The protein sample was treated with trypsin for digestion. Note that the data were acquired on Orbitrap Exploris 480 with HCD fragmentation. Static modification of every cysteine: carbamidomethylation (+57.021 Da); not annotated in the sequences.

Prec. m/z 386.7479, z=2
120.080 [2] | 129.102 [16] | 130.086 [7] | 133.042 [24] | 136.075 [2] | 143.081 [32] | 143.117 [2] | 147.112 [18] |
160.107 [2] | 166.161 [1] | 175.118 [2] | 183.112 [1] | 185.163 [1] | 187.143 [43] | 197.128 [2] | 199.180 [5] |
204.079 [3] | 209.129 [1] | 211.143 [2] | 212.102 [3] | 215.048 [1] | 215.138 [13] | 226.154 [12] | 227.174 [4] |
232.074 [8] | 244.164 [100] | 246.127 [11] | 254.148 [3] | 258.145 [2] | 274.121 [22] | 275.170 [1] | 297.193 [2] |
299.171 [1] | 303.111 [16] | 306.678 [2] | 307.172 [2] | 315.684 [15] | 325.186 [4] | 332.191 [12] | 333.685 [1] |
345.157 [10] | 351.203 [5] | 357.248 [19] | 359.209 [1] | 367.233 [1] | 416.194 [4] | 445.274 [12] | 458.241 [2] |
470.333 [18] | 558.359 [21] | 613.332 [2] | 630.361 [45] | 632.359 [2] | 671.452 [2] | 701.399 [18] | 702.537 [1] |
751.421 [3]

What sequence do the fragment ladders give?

The precursor, m/z 386.7479 with charge state 2+, has neutral mass 771.481 Da.

In the y series, reading runs from the C-terminus and begins at water plus a proton (19.018):
y1 147.112: +128.094 = K
y2 275.170: +128.058 = Q
y3 332.191: +57.021 = G
y4 445.274: +113.083 = L/I
y5 558.359: +113.085 = L/I
Intact peptide (MH+) less the final y ion: 214.13 = a gap that may be L/I + T (this step gives no order)

From these steps alone: [214.13 Da]LLGQK. L = Leu or Ile.

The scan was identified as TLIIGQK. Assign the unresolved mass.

Gap 214.13 -> TL (214.132)
The peptide's calculated mass is 771.485 Da.

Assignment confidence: probable
Marked peaks: 129.102: y1-H2O, 130.086: y1-NH3, 147.112: y1, 187.143: a2, 197.128: b2-H2O, 215.138: b2, 258.145: y2-NH3, 275.170: y2, 299.171: IGQ internal, 332.191: y3, 445.274: y4, 558.359: y5